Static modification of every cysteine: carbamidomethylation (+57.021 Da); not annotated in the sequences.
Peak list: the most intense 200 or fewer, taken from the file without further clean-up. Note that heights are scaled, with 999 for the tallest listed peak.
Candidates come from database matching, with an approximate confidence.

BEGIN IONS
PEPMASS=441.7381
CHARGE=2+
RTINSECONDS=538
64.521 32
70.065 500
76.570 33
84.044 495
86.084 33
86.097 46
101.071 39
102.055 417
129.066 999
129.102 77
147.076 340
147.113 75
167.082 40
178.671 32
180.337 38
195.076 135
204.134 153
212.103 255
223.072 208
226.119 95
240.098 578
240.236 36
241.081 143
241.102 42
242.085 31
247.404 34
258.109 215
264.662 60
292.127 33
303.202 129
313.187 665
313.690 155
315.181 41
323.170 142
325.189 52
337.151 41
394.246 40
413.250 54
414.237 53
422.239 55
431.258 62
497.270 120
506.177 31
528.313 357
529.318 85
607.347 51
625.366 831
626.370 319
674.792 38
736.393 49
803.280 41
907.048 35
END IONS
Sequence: EQPPQVGK - confident
Modified residues: none
Formula: C38H63N11O13
Bonds covered: 6 of 7
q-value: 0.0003
Peak identities: 147.113 [y1], 204.134 [y2], 303.202 [y3], 431.258 [y4], 528.313 [y5], 264.662 [y5++], 625.366 [y6], 313.187 [y6++], 258.109 [b2], 129.102 [y1-H2O], 413.250 [y4-H2O], 414.237 [y4-NH3], 736.393 [y7-NH3], 240.098 [b2-H2O], 241.081 [b2-NH3], 337.151 [b3-H2O], 102.055 [a1], 226.119 [int. QP], 323.170 [int. QPP], 325.189 [int. PQV], 422.239 [int. PPQV], 70.065 [immonium P], 84.044 [immonium E-H2O], 101.071 [immonium Q], 241.102 [b2-H2O isotope], 242.085 [b2-NH3 isotope], 313.690 [y6++ isotope], 529.318 [y5 isotope], 626.370 [y6 isotope]

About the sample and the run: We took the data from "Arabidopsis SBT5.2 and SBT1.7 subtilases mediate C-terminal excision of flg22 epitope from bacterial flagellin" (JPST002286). Experimental condition: organism: Arabidopsis thaliana; strain: Columbia; material: native 2D gel piece of submerged culture medium; genotype: wild type; medium: B5 liquid medium with 1% sucrose; extract: in-gel Lys-C/trypsin digest. Proteins were digested with trypsin. The fragmentation method was HCD, and the measurements were made on Q Exactive.